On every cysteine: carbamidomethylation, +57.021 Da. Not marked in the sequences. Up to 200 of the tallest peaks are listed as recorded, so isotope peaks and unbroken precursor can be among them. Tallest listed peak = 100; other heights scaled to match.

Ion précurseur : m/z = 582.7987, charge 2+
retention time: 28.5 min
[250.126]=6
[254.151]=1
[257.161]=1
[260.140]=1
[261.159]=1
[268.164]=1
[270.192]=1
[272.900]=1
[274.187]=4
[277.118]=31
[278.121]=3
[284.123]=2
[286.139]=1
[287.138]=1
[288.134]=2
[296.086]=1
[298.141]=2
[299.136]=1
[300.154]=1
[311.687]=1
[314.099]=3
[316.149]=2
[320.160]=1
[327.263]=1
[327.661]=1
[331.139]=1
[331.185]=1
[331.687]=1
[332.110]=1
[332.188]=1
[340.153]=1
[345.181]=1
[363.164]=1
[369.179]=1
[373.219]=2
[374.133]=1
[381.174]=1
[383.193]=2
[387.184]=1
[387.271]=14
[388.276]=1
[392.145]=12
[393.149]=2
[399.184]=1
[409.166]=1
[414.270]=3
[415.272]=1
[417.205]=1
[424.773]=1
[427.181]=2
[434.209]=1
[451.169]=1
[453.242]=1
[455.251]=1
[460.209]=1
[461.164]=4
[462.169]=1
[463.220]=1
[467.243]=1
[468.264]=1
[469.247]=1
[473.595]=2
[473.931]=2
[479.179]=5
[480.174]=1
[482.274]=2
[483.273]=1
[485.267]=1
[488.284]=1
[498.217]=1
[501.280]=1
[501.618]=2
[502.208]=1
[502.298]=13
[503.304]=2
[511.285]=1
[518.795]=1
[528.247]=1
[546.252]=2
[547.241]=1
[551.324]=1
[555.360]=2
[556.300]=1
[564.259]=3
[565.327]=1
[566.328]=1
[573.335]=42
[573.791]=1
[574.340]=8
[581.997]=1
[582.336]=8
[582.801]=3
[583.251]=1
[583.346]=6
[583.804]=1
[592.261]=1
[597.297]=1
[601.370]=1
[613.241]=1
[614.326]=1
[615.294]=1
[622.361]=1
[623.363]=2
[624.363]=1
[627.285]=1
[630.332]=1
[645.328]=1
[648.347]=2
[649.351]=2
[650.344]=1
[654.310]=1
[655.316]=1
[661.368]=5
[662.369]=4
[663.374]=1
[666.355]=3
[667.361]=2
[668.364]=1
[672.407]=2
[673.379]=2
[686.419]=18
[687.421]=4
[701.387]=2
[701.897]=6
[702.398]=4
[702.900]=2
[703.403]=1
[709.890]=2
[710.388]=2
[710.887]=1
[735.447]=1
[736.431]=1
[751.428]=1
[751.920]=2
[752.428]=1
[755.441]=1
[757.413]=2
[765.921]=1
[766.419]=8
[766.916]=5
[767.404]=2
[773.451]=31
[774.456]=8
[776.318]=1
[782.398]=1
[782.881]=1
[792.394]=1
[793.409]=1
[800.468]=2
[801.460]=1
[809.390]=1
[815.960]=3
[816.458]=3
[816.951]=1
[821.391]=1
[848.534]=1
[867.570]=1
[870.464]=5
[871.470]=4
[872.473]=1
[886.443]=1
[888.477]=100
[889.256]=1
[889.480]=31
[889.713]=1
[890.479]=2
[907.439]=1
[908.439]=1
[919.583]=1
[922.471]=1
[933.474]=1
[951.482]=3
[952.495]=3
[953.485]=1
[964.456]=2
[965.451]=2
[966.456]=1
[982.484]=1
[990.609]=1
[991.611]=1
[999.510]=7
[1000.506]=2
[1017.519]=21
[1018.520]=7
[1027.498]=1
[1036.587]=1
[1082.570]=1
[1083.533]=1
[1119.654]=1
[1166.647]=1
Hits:
* FEDSLADLVR, 99%
PTMs: none; Formula: C51H81N13O18; Monoisotopic mass: 1163.5823 Da; Source protein: Twitching motility protein (MXAN_6705, Q1CXQ1); Protein positions: 508-517; Measured neutral mass: 1163.583 Da; Stretches of unproven order: V9-R10
Assigned peaks: y2-NH3 = 257.16, y2 = 274.19, b2 = 277.12, b2 M+1 = 278.12, internal DSL-H2O = 298.14, internal LAD = 300.15, internal EDS-H2O = 314.10, internal DSL = 316.15, internal EDS = 332.11, b3-H2O = 374.13, y3 = 387.27, y3 M+1 = 388.28, b3 = 392.15, b3 M+1 = 393.15, b4-H2O = 461.16, b4-H2O M+1 = 462.17, b4 = 479.18, y4-NH3 = 485.27, y4 = 502.30, y4 M+1 = 503.30, y5 = 573.34, parent-H2O++ = 573.79, y5 M+1 = 574.34, parent++ = 582.80, b5 = 592.26, y6 = 686.42, y6 M+1 = 687.42, y7-H2O = 755.44, y7 = 773.45, y7 M+1 = 774.46, y8-H2O = 870.46, y8-H2O M+1 = 871.47, y8-H2O M+2 = 872.47, y8 = 888.48, y8 M+1 = 889.48, y8 M+2 = 890.48, y9-H2O = 999.51, y9-H2O M+1 = 1000.51, y9 = 1017.52, y9 M+1 = 1018.52
Probable second peptide in the scan: IRPDPSIGDMPLFER (3+, m/z 581.63): b2 = 270.19, b4 = 482.27, y5 = 661.37, b6 = 666.36, y7 = 907.44, y8 = 964.46

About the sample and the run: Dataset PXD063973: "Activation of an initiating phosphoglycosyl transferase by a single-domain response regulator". Species of origin: Myxococcus xanthus DK 1622. Digested with trypsin. Fragmentation: HCD; instrument: Orbitrap Exploris 480.